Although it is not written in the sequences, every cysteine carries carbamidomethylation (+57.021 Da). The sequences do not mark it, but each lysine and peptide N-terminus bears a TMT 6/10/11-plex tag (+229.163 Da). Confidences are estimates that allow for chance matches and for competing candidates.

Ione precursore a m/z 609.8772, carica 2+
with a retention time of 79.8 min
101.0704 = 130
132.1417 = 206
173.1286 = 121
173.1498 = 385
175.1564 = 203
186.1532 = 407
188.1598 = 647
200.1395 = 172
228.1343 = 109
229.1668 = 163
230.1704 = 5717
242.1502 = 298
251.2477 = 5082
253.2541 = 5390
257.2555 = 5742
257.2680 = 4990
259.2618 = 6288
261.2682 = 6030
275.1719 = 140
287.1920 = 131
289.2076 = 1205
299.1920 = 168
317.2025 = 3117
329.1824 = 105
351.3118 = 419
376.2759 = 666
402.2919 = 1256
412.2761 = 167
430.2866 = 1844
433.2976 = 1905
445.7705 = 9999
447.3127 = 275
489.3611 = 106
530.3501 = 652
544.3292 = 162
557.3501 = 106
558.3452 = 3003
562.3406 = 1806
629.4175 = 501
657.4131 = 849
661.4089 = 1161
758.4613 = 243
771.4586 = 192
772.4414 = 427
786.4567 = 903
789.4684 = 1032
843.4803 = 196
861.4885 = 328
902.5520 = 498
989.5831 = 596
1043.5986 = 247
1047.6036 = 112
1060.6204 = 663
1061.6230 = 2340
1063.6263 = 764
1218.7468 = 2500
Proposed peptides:
* SIQVEGK, probability 99%
PTMs: only the fixed ones
Theoretical neutral mass: 1217.7385 Da
Error: +1.1 ppm
Share of listed intensity explained: 36%
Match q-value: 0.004
From protein: Ras-related protein Rab-11A (MGAL_10B039639, A0A8B6FM48)
Location: 52-58
Protein's organism: Mytilus galloprovincialis
Residues the ladder does not order: none
Peak assignments:
| m/z | ion |
|---|---|
| 376.2759 | y1 |
| 433.2976 | y2 |
| 562.3406 | y3 |
| 661.4089 | y4 |
| 789.4684 | y5 |
| 902.5520 | y6 |
| 317.2025 | b1 |
| 430.2866 | b2 |
| 558.3452 | b3 |
| 657.4131 | b4 |
| 786.4567 | b5 |
| 843.4803 | b6 |
| 544.3292 | y3-H2O |
| 771.4586 | y5-H2O |
| 772.4414 | y5-NH3 |
| 412.2761 | b2-H2O |
| 289.2076 | a1 |
| 402.2919 | a2 |
| 530.3501 | a3 |
| 629.4175 | a4 |
| 758.4613 | a5 |
| 1218.7468 | prec |
| 101.0704 | Imm-Q |
| 230.1704 | whole tag |

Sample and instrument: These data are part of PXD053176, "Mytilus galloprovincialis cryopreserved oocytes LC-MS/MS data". Biological source: Mytilus galloprovincialis. Sample details: material: oocytes; multiplexed conditions: seawater control, DMSO 1.5 M, ethylene glycol 1.5 M, each cryoprotectant with flash freezing or monitored slow freezing; fraction: 4. Digested with trypsin. These spectra were measured on LTQ Orbitrap Elite.